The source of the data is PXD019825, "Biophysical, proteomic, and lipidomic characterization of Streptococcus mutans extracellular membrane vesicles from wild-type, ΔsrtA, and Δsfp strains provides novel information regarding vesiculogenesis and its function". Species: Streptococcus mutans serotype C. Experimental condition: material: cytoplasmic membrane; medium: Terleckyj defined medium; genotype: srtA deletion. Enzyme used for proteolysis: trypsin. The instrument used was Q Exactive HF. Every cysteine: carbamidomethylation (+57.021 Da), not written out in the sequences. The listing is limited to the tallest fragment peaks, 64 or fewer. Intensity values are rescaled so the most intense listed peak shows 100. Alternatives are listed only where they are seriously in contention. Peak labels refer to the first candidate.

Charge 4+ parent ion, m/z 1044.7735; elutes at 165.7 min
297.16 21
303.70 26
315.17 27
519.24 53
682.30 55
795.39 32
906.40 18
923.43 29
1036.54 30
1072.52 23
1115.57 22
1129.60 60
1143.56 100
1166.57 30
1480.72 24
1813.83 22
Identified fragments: 519.24 y5; 682.30 y6 +Y; 795.39 y7 +L; 923.43 y8 +Q; 1036.54 y9 +I; 1480.72 y13; 1813.83 y16 +ADF; 1072.52 b11; 1143.56 b12 +A; 906.40 y8-NH3; 297.16 internal APQ
Possible identities:
- KIAVDAMGGDNAPQAIVEGVNQALADFSDIEIQLYGDEAK	60%
Neutral mass: 4175.065 Da